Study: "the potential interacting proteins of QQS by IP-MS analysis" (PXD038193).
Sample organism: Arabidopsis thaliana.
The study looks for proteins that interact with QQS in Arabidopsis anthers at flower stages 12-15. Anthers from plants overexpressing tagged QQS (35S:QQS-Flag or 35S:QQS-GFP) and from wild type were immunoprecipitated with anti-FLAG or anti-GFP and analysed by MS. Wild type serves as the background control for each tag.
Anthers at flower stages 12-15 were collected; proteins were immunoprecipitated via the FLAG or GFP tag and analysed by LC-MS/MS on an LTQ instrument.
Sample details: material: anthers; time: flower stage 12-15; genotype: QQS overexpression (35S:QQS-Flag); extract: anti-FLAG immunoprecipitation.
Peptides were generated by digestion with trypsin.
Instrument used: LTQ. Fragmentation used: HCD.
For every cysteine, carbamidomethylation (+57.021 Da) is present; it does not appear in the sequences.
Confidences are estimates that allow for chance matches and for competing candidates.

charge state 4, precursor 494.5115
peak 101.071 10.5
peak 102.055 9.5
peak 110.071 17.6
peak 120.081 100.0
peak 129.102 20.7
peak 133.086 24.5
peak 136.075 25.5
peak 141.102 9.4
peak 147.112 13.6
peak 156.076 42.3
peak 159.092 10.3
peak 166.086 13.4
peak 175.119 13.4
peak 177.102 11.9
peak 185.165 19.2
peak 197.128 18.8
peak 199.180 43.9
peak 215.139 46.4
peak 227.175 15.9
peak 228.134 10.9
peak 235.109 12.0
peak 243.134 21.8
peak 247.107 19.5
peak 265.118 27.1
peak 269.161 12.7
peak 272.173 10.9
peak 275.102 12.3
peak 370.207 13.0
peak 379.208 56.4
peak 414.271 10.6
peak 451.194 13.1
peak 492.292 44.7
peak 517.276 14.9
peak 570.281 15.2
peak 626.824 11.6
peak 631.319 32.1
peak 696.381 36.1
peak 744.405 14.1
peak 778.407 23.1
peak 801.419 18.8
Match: KTAIQAAEDFVASENRPK (possible, 60%); or another sequence or form (possible, 40%)
Labelled peaks:
y1 147.112
y7 801.419
b4 414.271
y1-H2O 129.102
imm. Q 101.071
imm. E 102.055
imm. F 120.081